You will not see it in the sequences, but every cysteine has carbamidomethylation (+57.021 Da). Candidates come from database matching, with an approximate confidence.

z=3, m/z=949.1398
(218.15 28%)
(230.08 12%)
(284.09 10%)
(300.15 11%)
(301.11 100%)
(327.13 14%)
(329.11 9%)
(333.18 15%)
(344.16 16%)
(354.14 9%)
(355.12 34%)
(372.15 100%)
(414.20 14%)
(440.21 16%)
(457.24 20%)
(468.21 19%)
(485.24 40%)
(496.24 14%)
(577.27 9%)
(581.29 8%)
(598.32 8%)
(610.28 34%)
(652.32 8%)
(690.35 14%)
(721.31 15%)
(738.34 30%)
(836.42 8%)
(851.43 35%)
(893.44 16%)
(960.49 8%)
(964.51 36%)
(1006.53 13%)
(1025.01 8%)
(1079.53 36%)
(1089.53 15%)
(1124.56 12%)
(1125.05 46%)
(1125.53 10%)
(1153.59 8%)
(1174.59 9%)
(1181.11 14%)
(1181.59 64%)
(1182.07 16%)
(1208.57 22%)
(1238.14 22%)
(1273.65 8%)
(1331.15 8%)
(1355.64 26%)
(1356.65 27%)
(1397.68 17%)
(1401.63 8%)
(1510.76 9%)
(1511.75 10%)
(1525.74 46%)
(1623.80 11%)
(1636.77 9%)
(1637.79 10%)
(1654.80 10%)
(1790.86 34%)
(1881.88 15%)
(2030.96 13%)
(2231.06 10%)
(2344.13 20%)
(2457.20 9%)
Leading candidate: ANDAILAEEKHQGLFEDLLQNYDAK
Probability correct: 98%
Mods: none
Elemental formula: C125H193N33O43
Monoisotopic mass: 2844.3930 Da
Precursor error: +1.6 ppm
Explained intensity: 70%
Bond coverage: 16 of 24
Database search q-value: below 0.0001
Protein's organism: Sordaria macrospora
Order not shown by the fragments: A1-D3, A7-K10, H11-Q12, G13-L14, A24-K25
Peak labels:
m/z 218.15: y2
m/z 230.08: int(ND)
m/z 284.09: b3-NH3
m/z 300.15: int(DAI)
m/z 301.11: b3
m/z 333.18: y3
m/z 344.16: a4
m/z 354.14: b4-H2O
m/z 355.12: b4-NH3
m/z 372.15: b4
m/z 414.20: int(NDAI)
m/z 457.24: a5
m/z 468.21: b5-NH3
m/z 485.24: b5
m/z 496.24: y4
m/z 581.29: b6-NH3
m/z 598.32: b6
m/z 610.28: y5
m/z 652.32: b7-NH3
m/z 721.31: y6-NH3
m/z 738.34: y6
m/z 851.43: y7
m/z 964.51: y8
m/z 1079.53: y9
m/z 1124.56: y19++
m/z 1174.59: b11-H2O
m/z 1181.11: y20++
m/z 1208.57: y10
m/z 1355.64: y11
m/z 1356.65: y11 isotope
m/z 1525.74: y13
m/z 1636.77: y14-NH3
m/z 1790.86: y15
m/z 1881.88: b17
m/z 2030.96: y17-NH3
m/z 2231.06: y19-NH3
m/z 2344.13: y20-NH3
m/z 2457.20: y21-NH3

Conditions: The sample was prepared from Sordaria macrospora. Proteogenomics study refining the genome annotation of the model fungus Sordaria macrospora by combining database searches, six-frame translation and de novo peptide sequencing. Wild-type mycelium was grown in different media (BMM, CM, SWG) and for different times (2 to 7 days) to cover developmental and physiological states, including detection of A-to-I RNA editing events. Sample details: strain: R19027 (wild type); genotype: wild type; genome: PRJNA391581; material: mycelium; time: 7 days; medium: BMM liquid medium; method: trypsin digestion, pH 8. Digested with trypsin.